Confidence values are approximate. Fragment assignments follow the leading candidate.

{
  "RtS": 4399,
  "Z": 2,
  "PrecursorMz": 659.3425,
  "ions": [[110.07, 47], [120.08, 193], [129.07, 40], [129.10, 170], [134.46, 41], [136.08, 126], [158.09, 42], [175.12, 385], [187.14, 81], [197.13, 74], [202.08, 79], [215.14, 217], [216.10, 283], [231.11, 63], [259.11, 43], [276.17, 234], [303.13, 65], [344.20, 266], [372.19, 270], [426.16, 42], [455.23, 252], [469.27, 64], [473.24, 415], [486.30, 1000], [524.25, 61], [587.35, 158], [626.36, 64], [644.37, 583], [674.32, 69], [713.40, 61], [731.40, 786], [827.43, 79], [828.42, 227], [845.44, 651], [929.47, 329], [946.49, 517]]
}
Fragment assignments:
mz,ion
120.08,immonium F
158.09,y1-NH3
175.12,y1
187.14,internal IT-CO
197.13,internal IT-H2O
202.08,internal NS
215.14,internal IT
216.10,internal TN
231.11,a2
259.11,b2
276.17,y2
303.13,internal TNS
344.20,a3
372.19,b3
455.23,b4-H2O
469.27,y4-NH3
473.24,b4
486.30,y4
587.35,y5
626.36,y6-H2O
644.37,y6
674.32,b6
713.40,y7-H2O
731.40,y7
827.43,y8-H2O
828.42,y8-NH3
845.44,y8
929.47,y9-NH3
946.49,y9
Assignment: [-17.0265]-QFITNSGTPITR [confident, 99%]
Elemental formula: C58H92N16O19
Calculated mass: 1316.6725 Da
Order not fixed by the main ion series: Q1-F2, P9-I10

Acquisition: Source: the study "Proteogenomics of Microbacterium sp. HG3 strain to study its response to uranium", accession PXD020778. Source species: Microbacterium sp. Proteolytic enzyme: trypsin. The peptides were measured on Q Exactive HF.